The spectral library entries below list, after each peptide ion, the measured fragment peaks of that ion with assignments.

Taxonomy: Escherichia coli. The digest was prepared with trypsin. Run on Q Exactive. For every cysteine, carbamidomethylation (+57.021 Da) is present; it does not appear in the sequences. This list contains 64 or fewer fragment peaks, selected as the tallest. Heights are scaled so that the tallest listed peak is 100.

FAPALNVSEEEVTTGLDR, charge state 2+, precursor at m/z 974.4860
141.102, 23 internal-AP-CO
169.097, 67 internal-AP
175.119, 22 y1+
186.124, 6
191.118, 13 a2+
219.112, 10 b2+
228.134, 7 internal-LN
238.119, 2
240.134, 5 internal-APA
254.186, 3
282.181, 33 internal-PAL
283.140, 2
290.146, 6 y2+
299.173, 2 internal-ALN
299.206, 3
316.167, 10 b3+
325.222, 2
327.201, 3 internal-LNV
351.202, 2
353.217, 5 internal-APAL
359.206, 5 a4+
365.181, 2
368.230, 6
379.196, 6
382.205, 2
387.202, 18 b4+
396.224, 38 internal-PALN
413.249, 1
429.250, 2
432.219, 2
450.273, 2
455.267, 2
460.251, 9 y4+
467.302, 10
472.291, 8 a5+
478.266, 8
495.292, 28 internal-PALNV
500.285, 12 b5+
561.298, 10 y5+
566.326, 2
569.310, 3
582.320, 3 internal-PALNVS
597.306, 8 b6-NH3+
614.329, 3 b6+
662.344, 18 y6+
711.362, 3
713.387, 4
761.412, 14 y7+
840.409, 2
865.439, 2 y16++
890.454, 12 y8+
969.449, 3
1019.498, 21 y9+
1130.534, 3 y10-H2O+
1148.544, 19 y10+
1217.558, 3 y11-H2O+
1235.573, 100 y11+
1334.643, 28 y12+
1430.652, 2
1448.685, 53 y13+
1561.771, 18 y14+
1632.788, 6
1729.859, 10 y16+
P(correct): 0.99

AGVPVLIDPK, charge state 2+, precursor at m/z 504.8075
70.066, 26 P immonium
72.081, 100 V immonium
84.081, 7 K-NH3 immonium
86.097, 21 L/I immonium
87.044, 2
89.060, 32
101.108, 2 K immonium
104.053, 2
120.081, 6
129.066, 4 b2+
129.102, 9 y1-H2O+
133.086, 18
147.112, 7 y1+
169.133, 20 internal-VP-CO
177.112, 3
183.112, 3
197.128, 22 internal-VP
200.139, 2 a3+
226.154, 7 y2-H2O+
228.133, 5 b3+
229.117, 2 internal-ID
243.134, 2
244.165, 70 y2+
263.102, 6
310.212, 13 internal-PVL
312.157, 2
342.203, 4 internal-LID
359.193, 2 y3+
395.302, 2
423.297, 3 internal-PVLI
425.239, 4
472.279, 2 y4+
538.323, 22 internal-PVLID
585.358, 7 y5+
684.428, 4 y6+
781.481, 14 y7+
P(correct): 0.99

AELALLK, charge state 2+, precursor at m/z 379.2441
56.050, 2
69.454, 3
70.066, 12
72.081, 10
84.045, 9 E-H2O immonium
84.081, 13 K-NH3 immonium
86.097, 93 L/I immonium
102.055, 55 E immonium
120.081, 3
128.071, 2
129.102, 18 y1-H2O+
130.086, 13 y1-NH3+
136.075, 4
147.113, 35 y1+
155.081, 28
157.133, 3 internal-LA-CO
173.092, 100 a2+
185.128, 20 internal-LA
197.128, 3
199.181, 2
201.087, 53 b2+
242.187, 3 y2-H2O+
253.192, 2
260.196, 32 y2+
296.162, 2 b3-H2O+
298.212, 31 internal-LAL
314.171, 8 b3+
373.281, 13 y3+
444.319, 18 y4+
557.400, 25 y5+
686.435, 2
P(correct): 0.95